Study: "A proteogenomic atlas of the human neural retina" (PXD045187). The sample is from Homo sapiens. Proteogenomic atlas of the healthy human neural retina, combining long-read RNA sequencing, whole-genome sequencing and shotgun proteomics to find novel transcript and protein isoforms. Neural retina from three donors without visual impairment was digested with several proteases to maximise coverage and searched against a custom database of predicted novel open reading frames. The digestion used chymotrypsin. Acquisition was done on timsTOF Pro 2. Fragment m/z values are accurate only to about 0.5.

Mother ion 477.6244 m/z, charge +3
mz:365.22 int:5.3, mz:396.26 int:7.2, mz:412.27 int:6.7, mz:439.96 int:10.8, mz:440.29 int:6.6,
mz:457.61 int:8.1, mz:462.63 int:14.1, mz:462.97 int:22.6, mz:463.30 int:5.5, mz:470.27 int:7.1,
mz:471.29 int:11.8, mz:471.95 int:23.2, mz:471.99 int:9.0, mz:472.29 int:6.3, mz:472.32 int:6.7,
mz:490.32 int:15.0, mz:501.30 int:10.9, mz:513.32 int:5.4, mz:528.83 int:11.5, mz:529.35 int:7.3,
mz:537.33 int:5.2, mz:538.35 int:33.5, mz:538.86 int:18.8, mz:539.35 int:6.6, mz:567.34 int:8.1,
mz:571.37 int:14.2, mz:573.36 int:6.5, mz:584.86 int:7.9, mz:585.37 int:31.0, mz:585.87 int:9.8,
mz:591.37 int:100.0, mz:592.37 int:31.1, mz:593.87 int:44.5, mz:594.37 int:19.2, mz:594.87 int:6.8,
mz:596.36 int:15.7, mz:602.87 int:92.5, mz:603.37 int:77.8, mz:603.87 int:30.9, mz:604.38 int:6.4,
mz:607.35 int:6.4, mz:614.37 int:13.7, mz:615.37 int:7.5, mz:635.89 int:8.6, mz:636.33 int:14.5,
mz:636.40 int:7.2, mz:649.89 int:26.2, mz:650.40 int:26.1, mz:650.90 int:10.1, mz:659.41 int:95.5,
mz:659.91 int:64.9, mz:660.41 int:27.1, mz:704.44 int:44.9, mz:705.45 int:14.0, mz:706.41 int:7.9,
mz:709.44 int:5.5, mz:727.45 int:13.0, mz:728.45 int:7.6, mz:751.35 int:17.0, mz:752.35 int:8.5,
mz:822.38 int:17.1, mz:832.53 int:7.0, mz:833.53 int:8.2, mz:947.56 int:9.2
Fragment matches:
b8²⁺ 471.29
y4 490.32
y9²⁺ 538.35
a5 571.37
y5-H2O 573.36
y5 591.37
y5 isotope 592.37
y10²⁺ 602.87
b11²⁺ or y11-H2O²⁺ 650.40
y11²⁺ 659.41
y6 704.44
y6 isotope 705.45
b6-H2O 709.44
b6 727.45
b6 isotope 728.45
y7 832.53
y8 947.56
Sequence: IIEKDKITTRTL
Probability: 0.60
Next best: ILVKIC(+57.02)TITKEI (prob. 0.35)